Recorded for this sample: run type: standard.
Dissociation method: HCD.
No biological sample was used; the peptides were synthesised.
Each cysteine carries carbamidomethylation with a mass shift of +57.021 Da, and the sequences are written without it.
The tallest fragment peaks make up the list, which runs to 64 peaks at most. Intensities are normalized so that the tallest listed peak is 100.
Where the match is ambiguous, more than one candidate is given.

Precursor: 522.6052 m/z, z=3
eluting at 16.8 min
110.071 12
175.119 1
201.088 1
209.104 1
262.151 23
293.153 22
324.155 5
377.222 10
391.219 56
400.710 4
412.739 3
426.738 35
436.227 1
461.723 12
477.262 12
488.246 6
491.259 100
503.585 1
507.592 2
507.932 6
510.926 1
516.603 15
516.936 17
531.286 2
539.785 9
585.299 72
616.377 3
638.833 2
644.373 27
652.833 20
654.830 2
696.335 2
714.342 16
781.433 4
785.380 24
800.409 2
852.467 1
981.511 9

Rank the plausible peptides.
TRVSSLHAEPPESR
Reliability: 0.99

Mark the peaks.
imm. H: 110.071
y1: 175.119
int. AE: 201.088
int. HA: 209.104
y2: 262.151
y5++: 293.153
int. EPP: 324.155
b7++: 391.219
b8++: 426.738
y8++: 461.723
y4: 488.246
b9++: 491.259
prec-H2O+++: 516.603
prec-H2O+++ isotope: 516.936
b5: 531.286
b10++: 539.785
y5: 585.299
a6: 616.377
b6: 644.373
b12++: 652.833
y12++: 654.830
y6-H2O: 696.335
y6: 714.342
b7: 781.433
y7: 785.380
b8: 852.467
b9: 981.511

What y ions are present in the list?
y1, y2, y4, y5, y6, y7, y8 and y12.